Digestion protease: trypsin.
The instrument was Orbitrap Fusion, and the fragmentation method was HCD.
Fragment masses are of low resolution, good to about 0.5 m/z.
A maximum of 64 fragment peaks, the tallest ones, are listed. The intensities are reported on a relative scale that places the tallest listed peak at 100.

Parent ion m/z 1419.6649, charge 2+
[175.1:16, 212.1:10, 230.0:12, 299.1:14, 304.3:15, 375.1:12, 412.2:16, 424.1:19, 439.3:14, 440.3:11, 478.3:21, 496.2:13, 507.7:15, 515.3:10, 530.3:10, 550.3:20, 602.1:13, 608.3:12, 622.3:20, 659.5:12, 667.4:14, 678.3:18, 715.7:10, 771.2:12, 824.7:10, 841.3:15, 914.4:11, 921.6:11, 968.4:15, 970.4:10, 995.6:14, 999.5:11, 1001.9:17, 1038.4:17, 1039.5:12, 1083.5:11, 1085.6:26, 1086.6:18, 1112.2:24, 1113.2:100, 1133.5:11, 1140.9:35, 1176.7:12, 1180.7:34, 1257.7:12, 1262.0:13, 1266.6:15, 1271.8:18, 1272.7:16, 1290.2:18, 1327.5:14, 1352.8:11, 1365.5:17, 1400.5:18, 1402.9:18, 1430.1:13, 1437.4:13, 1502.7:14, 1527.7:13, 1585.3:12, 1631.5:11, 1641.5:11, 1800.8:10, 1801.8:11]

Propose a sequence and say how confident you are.
LSQTQGPPDNPGFVESVDEYQFVER
Confidence: very strong

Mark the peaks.
175.1 is y1 | 304.3 is y2 | 412.2 is b4-H2O | 530.3 is a5 | 550.3 is y4 | 678.3 is y5 | 841.3 is y6 | 970.4 is y7 | 1038.4 is b10 | 1039.5 is b10+i | 1085.6 is y8 | 1086.6 is y8+i | 1140.9 is y20(2+) | 1271.8 is y10 | 1272.7 is y10+i | 1400.5 is y11 | 1800.8 is y15 | 1801.8 is y15+i

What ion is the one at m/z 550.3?
The m/z 550.3 peak is y4, meaning the last 4 residues (FVER), charge 1+.

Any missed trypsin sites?
The peptide contains none.

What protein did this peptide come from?
Large ribosomal subunit protein mL49 (Mrpl49, Q9CQ40), residues 26 to 50.

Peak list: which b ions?
b10.